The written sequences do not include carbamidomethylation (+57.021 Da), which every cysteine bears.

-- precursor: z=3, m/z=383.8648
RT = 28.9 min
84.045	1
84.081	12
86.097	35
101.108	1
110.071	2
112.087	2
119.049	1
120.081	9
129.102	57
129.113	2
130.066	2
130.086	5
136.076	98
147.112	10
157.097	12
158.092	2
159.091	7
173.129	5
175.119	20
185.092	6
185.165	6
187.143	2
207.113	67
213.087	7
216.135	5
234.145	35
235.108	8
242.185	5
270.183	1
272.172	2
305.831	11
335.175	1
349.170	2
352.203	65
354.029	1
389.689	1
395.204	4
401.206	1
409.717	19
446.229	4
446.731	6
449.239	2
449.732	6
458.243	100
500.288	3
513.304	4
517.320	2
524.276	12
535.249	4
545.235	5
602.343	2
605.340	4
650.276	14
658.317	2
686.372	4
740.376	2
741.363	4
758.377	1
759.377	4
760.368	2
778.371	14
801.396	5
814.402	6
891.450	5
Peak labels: y1 175.119, y4 517.320, y5²⁺ 352.203, y6²⁺ 409.717, y7²⁺ 458.243, y7³⁺ 305.831, b2 235.108, y1-NH3 158.092, y5-NH3 686.372, y6-NH3 801.396, y6-NH3²⁺ 401.206, y7-H2O²⁺ 449.239, y7-NH3²⁺ 449.732, a2 207.113, int(PD-CO) 185.092, int(PD) 213.087, int(PDWSVR) 741.363, Imm-R-NH3 112.087, Imm-R 129.113, Imm-Y 136.076, Imm-W 159.091
Assignment: AYPDWSVRR (prob. 99%)
Calculated monoisotopic mass: 1148.5727 Da | Precursor mass error: -0.1 ppm | Measured neutral mass: 1148.573 Da
Looks chimeric with: VGVIKDWDSK, 3+, precursor 382.88. Ions: y1 147.112, b2 157.097, y2 234.145, y3 349.170, y4 535.249, y5 650.276, y6 778.371

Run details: Proteolysis: trypsin.